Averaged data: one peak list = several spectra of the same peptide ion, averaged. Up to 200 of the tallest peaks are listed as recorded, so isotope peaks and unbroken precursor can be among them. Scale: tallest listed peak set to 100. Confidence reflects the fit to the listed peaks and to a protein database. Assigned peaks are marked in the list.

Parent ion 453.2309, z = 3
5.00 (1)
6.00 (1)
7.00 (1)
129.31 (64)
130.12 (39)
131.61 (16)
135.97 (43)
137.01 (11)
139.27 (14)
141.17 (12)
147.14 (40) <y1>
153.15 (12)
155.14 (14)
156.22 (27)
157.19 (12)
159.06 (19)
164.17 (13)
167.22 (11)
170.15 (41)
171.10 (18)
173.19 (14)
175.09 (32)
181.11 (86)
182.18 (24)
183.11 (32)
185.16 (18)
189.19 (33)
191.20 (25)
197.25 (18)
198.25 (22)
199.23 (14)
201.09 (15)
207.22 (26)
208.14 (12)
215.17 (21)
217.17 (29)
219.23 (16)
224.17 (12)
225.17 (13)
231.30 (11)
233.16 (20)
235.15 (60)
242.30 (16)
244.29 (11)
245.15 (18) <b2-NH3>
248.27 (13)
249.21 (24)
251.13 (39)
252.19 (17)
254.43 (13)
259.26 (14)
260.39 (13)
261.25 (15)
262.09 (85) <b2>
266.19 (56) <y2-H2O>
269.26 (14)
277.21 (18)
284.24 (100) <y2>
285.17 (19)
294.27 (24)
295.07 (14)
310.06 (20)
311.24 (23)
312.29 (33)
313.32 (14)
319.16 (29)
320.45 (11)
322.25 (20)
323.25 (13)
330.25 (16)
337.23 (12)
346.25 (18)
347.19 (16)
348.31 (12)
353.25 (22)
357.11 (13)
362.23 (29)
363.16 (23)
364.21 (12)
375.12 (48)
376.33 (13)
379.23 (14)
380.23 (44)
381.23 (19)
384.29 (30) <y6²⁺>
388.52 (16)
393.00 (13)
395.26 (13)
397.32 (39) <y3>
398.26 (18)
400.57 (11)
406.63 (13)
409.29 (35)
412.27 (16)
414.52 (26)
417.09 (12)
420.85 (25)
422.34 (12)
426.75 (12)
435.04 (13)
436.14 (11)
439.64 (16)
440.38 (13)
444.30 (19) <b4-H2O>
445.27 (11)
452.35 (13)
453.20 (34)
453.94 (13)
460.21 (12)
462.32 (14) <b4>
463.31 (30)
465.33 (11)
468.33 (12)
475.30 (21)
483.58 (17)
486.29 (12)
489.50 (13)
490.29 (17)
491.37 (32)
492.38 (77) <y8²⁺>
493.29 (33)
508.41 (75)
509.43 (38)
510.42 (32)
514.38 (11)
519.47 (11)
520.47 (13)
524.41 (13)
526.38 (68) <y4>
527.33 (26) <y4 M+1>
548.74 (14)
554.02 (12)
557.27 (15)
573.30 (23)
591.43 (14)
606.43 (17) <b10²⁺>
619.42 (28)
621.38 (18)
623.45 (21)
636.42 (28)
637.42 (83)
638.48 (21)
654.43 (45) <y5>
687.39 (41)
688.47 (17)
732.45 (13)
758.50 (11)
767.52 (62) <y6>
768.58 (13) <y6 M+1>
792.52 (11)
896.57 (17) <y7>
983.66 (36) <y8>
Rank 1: NM(+15.99)LSELQELHK
Reliability: 99%
Next best: -
Formula: C57H96N16O20S
Share of listed intensity explained: 22%
Backbone bonds with an ion: 9 of 10
Residues the ladder does not order: N1-M2

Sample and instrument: organism=Zea mays. The experiment used HCD for fragmentation. Fragments were measured at unit resolution, so match them within 0.5 m/z.